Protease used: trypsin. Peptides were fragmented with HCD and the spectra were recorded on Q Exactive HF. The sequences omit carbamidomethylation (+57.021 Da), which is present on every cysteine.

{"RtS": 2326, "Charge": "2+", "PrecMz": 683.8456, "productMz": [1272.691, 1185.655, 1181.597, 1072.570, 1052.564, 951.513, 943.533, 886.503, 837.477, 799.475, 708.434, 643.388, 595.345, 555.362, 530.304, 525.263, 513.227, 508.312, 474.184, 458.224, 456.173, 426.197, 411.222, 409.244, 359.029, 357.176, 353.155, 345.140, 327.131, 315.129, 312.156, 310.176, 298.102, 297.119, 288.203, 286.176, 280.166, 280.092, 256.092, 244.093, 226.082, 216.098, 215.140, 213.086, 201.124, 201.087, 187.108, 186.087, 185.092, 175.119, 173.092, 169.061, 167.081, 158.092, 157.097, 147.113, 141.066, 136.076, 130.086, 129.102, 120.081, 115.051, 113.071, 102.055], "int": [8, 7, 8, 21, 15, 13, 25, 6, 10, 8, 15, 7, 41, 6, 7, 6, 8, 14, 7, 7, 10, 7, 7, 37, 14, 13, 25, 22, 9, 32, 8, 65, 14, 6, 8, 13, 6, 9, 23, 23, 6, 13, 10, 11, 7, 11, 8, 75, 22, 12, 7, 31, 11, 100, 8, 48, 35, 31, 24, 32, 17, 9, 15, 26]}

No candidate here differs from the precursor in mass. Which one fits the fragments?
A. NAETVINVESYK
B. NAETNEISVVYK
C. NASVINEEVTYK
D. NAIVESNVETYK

Result: B, NAETNEISVVYK. b and y ions matched: 7 for A, 12 for B, 5 for C and 5 for D.

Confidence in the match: near certain
Explained peaks: E immonium 102.055 | y1-H2O+ 129.102 | y1-NH3+ 130.086 | Y immonium 136.076 | y1+ 147.113 | a2+ 158.092 | b2-NH3+ 169.061 | internal-AE-CO 173.092 | b2+ 186.087 | internal-SV 187.108 | internal-AE 201.087 | internal-IS 201.124 | internal-TN 216.098 | internal-NE-H2O 226.082 | internal-NE 244.093 | internal-SVV 286.176 | b3-H2O+ 297.119 | b3-NH3+ 298.102 | y2+ 310.176 | b3+ 315.129 | internal-ETN-H2O 327.131 | internal-ETN 345.140 | internal-NEI 357.176 | y3+ 409.244 | internal-TNEI 458.224 | internal-ETNE 474.184 | y4+ 508.312 | y5+ 595.345 | y6+ 708.434 | y7+ 837.477 | y8+ 951.513 | y9+ 1052.564 | y10+ 1181.597